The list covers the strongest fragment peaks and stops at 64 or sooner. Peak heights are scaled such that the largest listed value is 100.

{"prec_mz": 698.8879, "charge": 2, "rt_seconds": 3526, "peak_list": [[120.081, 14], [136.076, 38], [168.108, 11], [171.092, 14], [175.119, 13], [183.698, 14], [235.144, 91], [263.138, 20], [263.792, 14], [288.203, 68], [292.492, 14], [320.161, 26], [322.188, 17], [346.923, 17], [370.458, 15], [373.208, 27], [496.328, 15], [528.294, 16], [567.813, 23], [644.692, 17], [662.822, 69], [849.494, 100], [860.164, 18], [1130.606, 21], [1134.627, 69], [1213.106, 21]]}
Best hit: YVGIDPLVHDIR
Certainty: strong, 90%
Chemical formula: C64H101N17O18; Monoisotopic mass: 1395.7510 Da; Precursor error: +7.3 ppm; Explained intensity: 57%; Bonds covered: 5 of 11; Protein match: Glycine--tRNA ligase alpha subunit (glyQ, A0A2K8U1Q9); Location: 106-117
Identified fragments: 849.494 y7, 235.144 a2, 1134.627 y10, 288.203 y2, 136.076 immonium Y, 320.161 b3, 567.813 y10++, 263.138 b2, 175.119 y1

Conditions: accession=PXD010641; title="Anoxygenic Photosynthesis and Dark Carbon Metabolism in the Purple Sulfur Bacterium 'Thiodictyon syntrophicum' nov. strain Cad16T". Sample species: Candidatus Thiodictyon syntrophicum str. Cad16. Sample conditions: strain: Cad16T; genome: GCA_002813775.1; material: cells from in situ dialysis bag culture; medium: autotrophic Pfennig's medium II; setting: Lake Cadagno chemocline, in situ. Digestion protease: trypsin. Spectra were acquired by HCD fragmentation; the instrument was Q Exactive.